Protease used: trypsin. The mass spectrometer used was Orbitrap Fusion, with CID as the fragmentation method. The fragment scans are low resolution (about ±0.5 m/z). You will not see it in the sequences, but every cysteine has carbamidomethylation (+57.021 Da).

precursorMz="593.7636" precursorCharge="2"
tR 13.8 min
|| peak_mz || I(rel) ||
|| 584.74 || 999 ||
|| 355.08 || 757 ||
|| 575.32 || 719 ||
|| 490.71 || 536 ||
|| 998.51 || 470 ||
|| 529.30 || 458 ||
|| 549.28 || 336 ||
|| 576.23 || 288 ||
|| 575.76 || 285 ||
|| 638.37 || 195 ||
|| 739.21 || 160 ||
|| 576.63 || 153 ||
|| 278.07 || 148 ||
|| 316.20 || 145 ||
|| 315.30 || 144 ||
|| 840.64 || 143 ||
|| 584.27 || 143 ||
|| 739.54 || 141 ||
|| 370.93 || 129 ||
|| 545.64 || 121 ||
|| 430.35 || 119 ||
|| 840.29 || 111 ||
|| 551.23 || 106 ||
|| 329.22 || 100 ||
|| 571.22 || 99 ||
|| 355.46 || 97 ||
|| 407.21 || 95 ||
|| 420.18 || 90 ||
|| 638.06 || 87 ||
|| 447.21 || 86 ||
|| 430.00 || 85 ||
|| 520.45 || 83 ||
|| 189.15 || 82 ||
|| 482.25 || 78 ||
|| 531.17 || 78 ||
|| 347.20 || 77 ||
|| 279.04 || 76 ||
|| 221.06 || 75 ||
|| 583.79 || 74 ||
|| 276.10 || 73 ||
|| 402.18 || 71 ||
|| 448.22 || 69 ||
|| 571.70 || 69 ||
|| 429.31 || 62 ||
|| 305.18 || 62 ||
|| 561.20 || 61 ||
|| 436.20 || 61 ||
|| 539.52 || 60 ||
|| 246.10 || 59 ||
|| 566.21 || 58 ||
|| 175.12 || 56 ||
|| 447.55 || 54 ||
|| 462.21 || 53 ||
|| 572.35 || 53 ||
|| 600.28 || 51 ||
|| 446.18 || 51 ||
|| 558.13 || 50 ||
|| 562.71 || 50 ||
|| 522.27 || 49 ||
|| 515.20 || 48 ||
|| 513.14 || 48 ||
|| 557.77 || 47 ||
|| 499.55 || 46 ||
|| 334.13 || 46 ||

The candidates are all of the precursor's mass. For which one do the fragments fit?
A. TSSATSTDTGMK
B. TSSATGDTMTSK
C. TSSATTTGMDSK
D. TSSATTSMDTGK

The answer is D.

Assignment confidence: near certain, 99%
Labelled peaks: 305.18: y3, 420.18: y4, 551.23: y5, 638.37: y6, 739.21: y7, 840.64: y8, 998.51: y10, 189.15: b2, 276.10: b3, 347.20: b4, 549.28: b6, 402.18: y4-H2O, 490.71: y10-H2O^2, 329.22: b4-H2O, 430.35: b5-H2O, 531.17: b6-H2O, 584.74: parent-H2O^2